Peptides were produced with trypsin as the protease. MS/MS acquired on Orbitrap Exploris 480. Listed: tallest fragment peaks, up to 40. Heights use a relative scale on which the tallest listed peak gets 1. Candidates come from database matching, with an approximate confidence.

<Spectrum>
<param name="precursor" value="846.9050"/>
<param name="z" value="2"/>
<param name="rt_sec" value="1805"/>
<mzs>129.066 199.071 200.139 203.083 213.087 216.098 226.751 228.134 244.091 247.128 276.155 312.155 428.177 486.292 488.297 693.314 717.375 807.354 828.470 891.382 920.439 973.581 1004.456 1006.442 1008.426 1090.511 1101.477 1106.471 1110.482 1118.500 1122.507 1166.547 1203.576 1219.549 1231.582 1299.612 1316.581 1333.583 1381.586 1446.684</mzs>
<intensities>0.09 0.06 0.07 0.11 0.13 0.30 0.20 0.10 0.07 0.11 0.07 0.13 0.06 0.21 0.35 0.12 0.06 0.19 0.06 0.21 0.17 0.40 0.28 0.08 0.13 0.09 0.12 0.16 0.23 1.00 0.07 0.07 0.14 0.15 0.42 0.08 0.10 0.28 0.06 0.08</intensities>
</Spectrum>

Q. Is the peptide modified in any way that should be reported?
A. Yes. To be listed: carbamidomethylation on C8.

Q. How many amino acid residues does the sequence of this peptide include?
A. 15 amino acid residues.

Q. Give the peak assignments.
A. 199.071 is b2-NH3; 216.098 is b2; 247.128 is y2; 312.155 is int PDV; 428.177 is b4; 693.314 is int PHC(cam)ANI; 1106.471 is b10; 1166.547 is y10; 1219.549 is b11; 1316.581 is b12-NH3; 1333.583 is b12; 1446.684 is b13

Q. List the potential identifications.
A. TNPDVPHC(cam)ANINLLD
Assignment confidence: 99%

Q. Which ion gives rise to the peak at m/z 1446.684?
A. That peak, m/z 1446.684, is b13: the first 13 residues (TNPDVPHCANINL), charge 1+.

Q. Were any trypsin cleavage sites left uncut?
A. None were missed.

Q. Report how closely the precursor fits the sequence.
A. The calculated m/z is 846.9041, so the error is +1.0 ppm.

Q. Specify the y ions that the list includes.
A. y2 and y10.